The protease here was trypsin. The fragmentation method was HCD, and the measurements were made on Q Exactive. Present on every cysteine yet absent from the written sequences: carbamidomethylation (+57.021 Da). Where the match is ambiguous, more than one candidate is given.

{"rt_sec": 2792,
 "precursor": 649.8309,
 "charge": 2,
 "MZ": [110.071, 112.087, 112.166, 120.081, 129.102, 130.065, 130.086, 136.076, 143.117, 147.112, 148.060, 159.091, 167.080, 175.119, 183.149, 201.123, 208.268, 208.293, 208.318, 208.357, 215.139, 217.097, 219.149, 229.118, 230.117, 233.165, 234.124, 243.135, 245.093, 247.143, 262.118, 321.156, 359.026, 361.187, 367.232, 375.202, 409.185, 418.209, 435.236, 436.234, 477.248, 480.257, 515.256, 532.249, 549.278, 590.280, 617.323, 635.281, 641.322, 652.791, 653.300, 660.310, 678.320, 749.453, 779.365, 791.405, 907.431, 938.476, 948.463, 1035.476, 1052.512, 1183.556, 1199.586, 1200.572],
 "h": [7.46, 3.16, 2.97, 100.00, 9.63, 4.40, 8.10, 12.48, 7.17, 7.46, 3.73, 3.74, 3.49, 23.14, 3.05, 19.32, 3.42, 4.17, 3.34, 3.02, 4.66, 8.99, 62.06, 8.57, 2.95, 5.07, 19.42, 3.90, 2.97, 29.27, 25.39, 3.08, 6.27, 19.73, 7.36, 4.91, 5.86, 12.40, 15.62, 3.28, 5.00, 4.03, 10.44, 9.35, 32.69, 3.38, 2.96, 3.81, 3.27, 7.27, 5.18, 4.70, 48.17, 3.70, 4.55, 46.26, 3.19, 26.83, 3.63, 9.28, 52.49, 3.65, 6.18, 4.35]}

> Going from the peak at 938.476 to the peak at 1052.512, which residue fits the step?
It works out to 114.036, which fits asparagine (N) (residue mass 114.043).

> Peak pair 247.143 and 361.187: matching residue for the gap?
The two peaks differ by 114.044; this matches asparagine (N), residue mass 114.043.

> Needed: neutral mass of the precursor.
M = (m/z − 1.00728) × 2 = 1297.647 Da.

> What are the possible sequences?
VFNFIENPYR
Est. probability: 0.99
Other contenders: -

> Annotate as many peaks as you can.
R-17 immonium: 112.087
F immonium: 120.081
Y immonium: 136.076
y_1: 175.119
int. IE-28: 215.139
a_2: 219.149
int. FN-28: 234.124
int. IE: 243.135
b_2: 247.143
int. FN: 262.118
y_2-17: 321.156
b_3: 361.187
int. NFI: 375.202
int. FNF: 409.185
y_3-17: 418.209
y_3: 435.236
y_4-17: 532.249
y_4: 549.278
precursor-17^2+: 641.322
y_5-18: 660.310
y_5: 678.320
y_6: 791.405
y_7: 938.476
y_8: 1052.512
y_9: 1199.586

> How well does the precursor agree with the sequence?
Calc. m/z 649.8300, error +1.3 ppm.

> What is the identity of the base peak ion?
m/z 120.081 is F immonium: the immonium ion of phenylalanine.

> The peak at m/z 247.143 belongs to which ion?
m/z 247.143 is due to b_2, that is, the first 2 residues (VF), charge 1+.

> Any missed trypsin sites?
None.